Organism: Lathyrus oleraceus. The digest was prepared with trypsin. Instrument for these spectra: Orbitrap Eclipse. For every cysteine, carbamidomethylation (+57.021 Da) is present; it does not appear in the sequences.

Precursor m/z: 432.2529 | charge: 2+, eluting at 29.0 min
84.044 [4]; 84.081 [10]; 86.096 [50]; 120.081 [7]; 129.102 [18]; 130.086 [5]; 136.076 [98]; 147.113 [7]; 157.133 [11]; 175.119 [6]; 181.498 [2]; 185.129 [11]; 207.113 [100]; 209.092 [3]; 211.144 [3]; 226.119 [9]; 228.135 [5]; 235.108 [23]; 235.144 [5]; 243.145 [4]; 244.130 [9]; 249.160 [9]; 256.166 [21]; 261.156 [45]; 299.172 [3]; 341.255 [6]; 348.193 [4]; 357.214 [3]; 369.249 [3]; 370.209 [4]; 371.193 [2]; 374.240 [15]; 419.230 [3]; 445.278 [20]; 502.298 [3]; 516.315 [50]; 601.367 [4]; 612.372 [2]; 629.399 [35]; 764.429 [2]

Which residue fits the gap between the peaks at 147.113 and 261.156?
The two peaks differ by 114.043; this matches asparagine (N), residue mass 114.043.

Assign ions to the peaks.
y1 +K: 147.113
y2 +N: 261.156
y3 +I: 374.240
y4 +A: 445.278
y5 +A: 516.315
y6 +I: 629.399
b2 +AY: 235.108
b3 +I: 348.193
b4 +A: 419.230
y1-H2O: 129.102
y1-NH3: 130.086
y2-H2O: 243.145
y2-NH3: 244.130
y3-NH3: 357.214
y6-NH3: 612.372
a2: 207.113
internal IA-CO: 157.133
internal IA: 185.129
internal IN: 228.135
internal IAA: 256.166
internal AIN: 299.172
internal IAAI: 369.249
internal AAIN: 370.209
K-NH3 immonium: 84.081
L/I immonium: 86.096
Y immonium: 136.076

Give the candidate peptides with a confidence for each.
AYIAAINK
Match confidence: 99%

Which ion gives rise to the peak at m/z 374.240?
The ion at m/z 374.240 is y3, corresponding to the last 3 residues (INK), charge 1+.

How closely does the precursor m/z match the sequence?
0.0 ppm, based on a calculated m/z of 432.2529.

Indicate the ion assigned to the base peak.
m/z 207.113 = a2; the first 2 residues (AY), charge 1+, minus CO.